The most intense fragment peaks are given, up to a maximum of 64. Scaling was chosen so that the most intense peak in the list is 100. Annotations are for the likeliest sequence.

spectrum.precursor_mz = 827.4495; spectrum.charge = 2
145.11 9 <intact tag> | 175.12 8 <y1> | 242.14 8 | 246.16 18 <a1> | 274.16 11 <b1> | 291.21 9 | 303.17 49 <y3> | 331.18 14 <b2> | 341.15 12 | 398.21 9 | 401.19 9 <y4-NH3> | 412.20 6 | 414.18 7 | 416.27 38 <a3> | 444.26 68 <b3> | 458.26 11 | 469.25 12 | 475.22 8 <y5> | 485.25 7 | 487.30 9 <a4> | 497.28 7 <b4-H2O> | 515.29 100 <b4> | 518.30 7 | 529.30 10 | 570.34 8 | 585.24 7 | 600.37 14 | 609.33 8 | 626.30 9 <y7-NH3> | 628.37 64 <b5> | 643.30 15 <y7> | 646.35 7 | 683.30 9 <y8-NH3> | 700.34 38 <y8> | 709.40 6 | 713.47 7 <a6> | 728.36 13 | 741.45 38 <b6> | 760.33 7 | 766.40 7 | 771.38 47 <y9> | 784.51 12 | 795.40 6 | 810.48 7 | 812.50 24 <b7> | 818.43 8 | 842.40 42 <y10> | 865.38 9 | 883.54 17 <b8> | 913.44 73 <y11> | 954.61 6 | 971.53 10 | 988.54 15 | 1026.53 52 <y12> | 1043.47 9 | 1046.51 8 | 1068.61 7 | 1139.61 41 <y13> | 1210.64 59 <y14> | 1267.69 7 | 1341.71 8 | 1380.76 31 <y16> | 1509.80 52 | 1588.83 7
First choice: (itraq4)-EGLALLAAAGPAGDAGR (firm)
Monoisotopic mass: 1652.8968 Da
Bonds covered: 13 of 16
Protein: DUF2322 family protein (DN052_07325, A0A2W1KU06)
Location: 59-75
Precursor neutral mass: 1652.884 Da
Residues whose order the peaks leave open: P11-A12, G13-D14, A15-G16

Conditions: The sample was prepared from Acidithiobacillus ferrooxidans ATCC 53993. The study asks how the biomining acidophile Acidithiobacillus ferrooxidans ATCC 53993 copes with high cadmium concentrations. Cells grown without cadmium, cells adapted to 100 mM CdSO4 and cells given a 60 min shock in 75 mM CdSO4 were compared by iTRAQ 4-plex quantitative proteomics. The three labelled samples were pooled into one mix, which was injected three times as technical replicates. Sample details: strain: ATCC 53993; material: cells; itraq mix: control (114), adapted to 100 mM CdSO4 (115), 60 min shock in 75 mM CdSO4 (116). Cleavage enzyme: trypsin. Recorded on TripleTOF 5600.